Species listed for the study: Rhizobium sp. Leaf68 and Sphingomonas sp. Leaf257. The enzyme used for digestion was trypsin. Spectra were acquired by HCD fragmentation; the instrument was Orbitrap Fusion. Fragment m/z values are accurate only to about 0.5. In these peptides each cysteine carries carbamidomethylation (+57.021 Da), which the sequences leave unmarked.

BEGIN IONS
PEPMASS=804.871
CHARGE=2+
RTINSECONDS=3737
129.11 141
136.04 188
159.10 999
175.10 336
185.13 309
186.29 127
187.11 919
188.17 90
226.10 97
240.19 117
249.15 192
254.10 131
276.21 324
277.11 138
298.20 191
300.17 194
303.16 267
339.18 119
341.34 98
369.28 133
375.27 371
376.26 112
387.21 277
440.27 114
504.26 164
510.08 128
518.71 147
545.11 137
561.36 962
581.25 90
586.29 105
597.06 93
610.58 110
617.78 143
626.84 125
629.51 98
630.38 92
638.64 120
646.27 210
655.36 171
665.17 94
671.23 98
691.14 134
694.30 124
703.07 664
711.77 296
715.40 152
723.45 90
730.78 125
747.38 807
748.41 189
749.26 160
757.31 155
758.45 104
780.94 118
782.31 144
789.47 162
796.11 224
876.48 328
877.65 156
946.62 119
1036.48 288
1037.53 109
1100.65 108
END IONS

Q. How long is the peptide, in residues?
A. The peptide has 14 residues.

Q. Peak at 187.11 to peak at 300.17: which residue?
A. Here the gap is 113.06, a match for leucine or isoleucine (L/I) with its residue mass of 113.08.

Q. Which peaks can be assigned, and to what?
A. y5 561.36; b2 187.11; y6 747.38; y12-H2O^2 703.07; y3 375.27; y1 175.10; y7 876.48; y2 276.21; y8 1036.48; p-H2O^2 796.11; b3 300.17; y6 isotope 748.41; y11^2 655.36; y4 504.26; y7 isotope 877.65; b7-H2O 715.40; y8^2 518.71; y10^2 626.84; b4-H2O 339.18; b5-H2O 440.27; y3 isotope 376.26; y8 isotope 1037.53

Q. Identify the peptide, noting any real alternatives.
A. SVLGTDCEWGEVTR [99%]

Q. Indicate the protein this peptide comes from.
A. Probable malate:quinone oxidoreductase (mqo, A0ABU5LS70, Sphingomonas sanguinis), residues 232 to 245.

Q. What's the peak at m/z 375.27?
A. m/z 375.27 is assigned as y3, that is, the last 3 residues (VTR), charge 1+.

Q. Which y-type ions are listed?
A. y1, y2, y3, y4, y5, y6, y7, y8, y10 and y11.

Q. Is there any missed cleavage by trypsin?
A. No site was missed.